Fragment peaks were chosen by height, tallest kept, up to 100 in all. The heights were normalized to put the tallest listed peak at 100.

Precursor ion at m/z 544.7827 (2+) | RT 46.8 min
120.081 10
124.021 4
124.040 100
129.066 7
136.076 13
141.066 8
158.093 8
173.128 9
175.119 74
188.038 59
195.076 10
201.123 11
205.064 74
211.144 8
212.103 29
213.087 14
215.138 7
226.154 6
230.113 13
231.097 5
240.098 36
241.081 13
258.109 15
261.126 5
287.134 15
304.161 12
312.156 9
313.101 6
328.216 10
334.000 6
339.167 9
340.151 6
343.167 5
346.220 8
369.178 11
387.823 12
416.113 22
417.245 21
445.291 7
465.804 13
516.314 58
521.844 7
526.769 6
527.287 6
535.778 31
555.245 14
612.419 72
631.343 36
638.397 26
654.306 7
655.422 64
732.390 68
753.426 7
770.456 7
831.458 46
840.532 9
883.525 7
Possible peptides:
1) QEVTDVLER - confident
Formula: C45H77N13O18
Monoisotopic mass: 1087.5510 Da
Precursor error: -0.1 ppm
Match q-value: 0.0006
Neutral mass: 1087.551 Da
Order not fixed by the main ion series: Q1-E2
Assigned peaks:
- y1, 175.119
- y2, 304.161
- y3, 417.245
- y4, 516.314
- y5, 631.343
- y6, 732.390
- y7, 831.458
- b2, 258.109
- y1-NH3, 158.093
- y2-NH3, 287.134
- b2-H2O, 240.098
- b2-NH3, 241.081
- b3-H2O, 339.167
- b3-NH3, 340.151
- b5-H2O, 555.245
- b6-H2O, 654.306
- a2, 230.113
- precursor-H2O(2+), 535.778
- int VT-CO, 173.128
- int VT, 201.123

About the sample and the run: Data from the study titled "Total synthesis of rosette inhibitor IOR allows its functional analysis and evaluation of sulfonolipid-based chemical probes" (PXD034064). Digested with trypsin.